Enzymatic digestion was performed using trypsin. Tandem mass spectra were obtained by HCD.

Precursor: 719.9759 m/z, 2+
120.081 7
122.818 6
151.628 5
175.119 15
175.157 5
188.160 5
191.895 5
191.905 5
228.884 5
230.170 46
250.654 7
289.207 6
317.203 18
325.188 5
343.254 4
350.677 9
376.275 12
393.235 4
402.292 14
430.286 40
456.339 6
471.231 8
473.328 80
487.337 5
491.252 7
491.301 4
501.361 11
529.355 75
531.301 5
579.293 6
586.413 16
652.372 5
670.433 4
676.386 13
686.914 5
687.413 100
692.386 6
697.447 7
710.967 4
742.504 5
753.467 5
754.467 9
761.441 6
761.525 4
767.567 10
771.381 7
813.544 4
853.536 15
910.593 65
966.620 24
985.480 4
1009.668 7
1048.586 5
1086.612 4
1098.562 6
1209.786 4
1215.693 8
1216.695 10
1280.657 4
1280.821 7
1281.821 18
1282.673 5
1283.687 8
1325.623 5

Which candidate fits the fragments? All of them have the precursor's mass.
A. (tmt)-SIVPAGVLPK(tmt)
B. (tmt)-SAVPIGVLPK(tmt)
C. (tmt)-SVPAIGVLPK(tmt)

Select A ((tmt)-SIVPAGVLPK(tmt)).

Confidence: near certain
Ion assignments: 473.328: y2; 529.355: b3; 910.593: y7; 230.170: whole tag; 430.286: b2; 966.620: b8; 317.203: b1; 586.413: y3; 853.536: b7; 402.292: a2; 376.275: y1; 501.361: a3; 754.467: b6; 1009.668: y8; 697.447: b5; 289.207: a1; 742.504: y5; 325.188: VPAG internal; 813.544: y6; 710.967: p-H2O++